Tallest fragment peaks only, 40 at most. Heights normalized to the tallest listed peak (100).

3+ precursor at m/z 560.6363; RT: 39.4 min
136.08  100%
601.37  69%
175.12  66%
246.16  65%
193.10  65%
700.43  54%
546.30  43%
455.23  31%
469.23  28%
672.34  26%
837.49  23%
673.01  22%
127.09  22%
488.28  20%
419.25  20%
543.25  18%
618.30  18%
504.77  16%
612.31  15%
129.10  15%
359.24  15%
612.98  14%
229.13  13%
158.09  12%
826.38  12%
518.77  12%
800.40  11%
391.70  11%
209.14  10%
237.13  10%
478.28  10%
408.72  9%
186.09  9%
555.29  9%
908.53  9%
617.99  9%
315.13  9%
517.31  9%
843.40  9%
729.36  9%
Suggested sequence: TRDNNK(carb)AHVIEALR, probability 0.85; alternatively another sequence or form, probability 0.15
Mods: carbamylation on K6 | Chemical formula: C69H118N26O23 | Calculated mass: 1678.8863 Da | Cleavages seen: 7 of 13 | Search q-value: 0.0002 | From protein: 60S ribosomal protein L10-B (PTSG_03139, F2U4C4) | Residues: 140-153 | Neutral mass: 1678.887 Da | Order not shown by the fragments: T1-K6, A12-L13
Peak assignments:
m/z 601.37: y5
m/z 175.12: y1
m/z 700.43: y6
m/z 837.49: y7
m/z 488.28: y4
m/z 419.25: y7++
m/z 359.24: y3
m/z 158.09: y1-NH3
m/z 826.38: b7-NH3
m/z 908.53: y8
m/z 843.40: b7

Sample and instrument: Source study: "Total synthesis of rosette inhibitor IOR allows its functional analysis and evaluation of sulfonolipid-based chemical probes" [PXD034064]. Protease: trypsin.